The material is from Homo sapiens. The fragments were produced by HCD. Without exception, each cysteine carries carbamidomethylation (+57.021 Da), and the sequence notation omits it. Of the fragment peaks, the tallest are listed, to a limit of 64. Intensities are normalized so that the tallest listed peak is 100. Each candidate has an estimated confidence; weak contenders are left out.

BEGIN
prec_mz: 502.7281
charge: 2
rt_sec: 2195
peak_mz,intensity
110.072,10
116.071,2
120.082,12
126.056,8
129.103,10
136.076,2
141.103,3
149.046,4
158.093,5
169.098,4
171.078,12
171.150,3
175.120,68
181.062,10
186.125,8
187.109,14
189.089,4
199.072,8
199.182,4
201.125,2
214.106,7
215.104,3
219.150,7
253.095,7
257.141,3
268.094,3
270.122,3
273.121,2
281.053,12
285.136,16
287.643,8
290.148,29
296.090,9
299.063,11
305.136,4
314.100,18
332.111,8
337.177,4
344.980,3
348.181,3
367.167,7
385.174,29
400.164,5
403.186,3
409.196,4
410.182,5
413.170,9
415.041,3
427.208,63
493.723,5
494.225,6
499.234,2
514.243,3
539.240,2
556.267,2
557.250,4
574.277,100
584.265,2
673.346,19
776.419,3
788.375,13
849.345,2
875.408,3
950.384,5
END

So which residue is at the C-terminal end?
R = arginine.

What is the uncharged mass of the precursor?
The calculation (m/z − 1.00728) × 2 returns 1003.442 Da.

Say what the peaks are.
110.072: imm. H
120.082: imm. F
158.093: y1-NH3
175.120: y1
187.109: int DV-CO
189.089: a2
199.072: b2-H2O
215.104: int DV
253.095: int HN(+0.98)
257.141: int FH-CO
273.121: y2-NH3
285.136: int FH
287.643: y4 2+
290.148: y2
314.100: b3-H2O
332.111: b3
337.177: y5 2+
400.164: int FHN(+0.98)
409.196: y3-H2O
410.182: y3-NH3
413.170: b4-H2O
427.208: y3
493.723: parent-H2O 2+
494.225: parent-H2O 2+ 13C
499.234: int DVFH
556.267: y4-H2O
557.250: y4-NH3
574.277: y4
673.346: y5
788.375: y6
875.408: y7

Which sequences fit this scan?
ESDVFHN(+0.98)R
Probability: 0.99
Alternative assignments: none

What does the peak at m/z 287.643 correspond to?
The peak at m/z 287.643 is assigned to y4 2+, which represents the last 4 residues (FHNR), charge 2+.

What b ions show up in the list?
b3.

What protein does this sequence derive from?
TRAF-type zinc finger domain-containing protein 1 (TRAFD1, O14545), residues 190 to 197.